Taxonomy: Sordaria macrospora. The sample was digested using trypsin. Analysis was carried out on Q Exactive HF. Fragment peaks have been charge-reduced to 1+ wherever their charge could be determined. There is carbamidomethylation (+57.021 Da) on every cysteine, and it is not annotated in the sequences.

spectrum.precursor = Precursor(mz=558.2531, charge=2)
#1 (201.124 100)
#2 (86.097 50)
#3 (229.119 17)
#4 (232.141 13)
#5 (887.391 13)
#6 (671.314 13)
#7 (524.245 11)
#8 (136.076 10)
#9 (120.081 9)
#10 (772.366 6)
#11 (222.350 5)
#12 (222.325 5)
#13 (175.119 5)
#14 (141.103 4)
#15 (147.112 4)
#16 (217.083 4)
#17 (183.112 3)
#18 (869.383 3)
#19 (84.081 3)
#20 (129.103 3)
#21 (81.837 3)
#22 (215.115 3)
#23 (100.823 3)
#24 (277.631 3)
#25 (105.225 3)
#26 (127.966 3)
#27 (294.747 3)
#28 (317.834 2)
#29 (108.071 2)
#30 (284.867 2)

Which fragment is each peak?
{"y1+ +R": 175.12, "y2+ +G": 232.14, "y4+ +YE": 524.25, "y5+ +F": 671.31, "y6+ +T": 772.37, "y7+ +D": 887.39, "b2+ +DL": 229.12, "y2-NH3+": 215.12, "y7-H2O+": 869.38, "a2+": 201.12, "int. DT": 217.08, "imm. L/I": 86.10, "imm. F": 120.08, "imm. Y": 136.08}

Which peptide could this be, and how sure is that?
DLDTFYEGR
Reliability: very high, 99%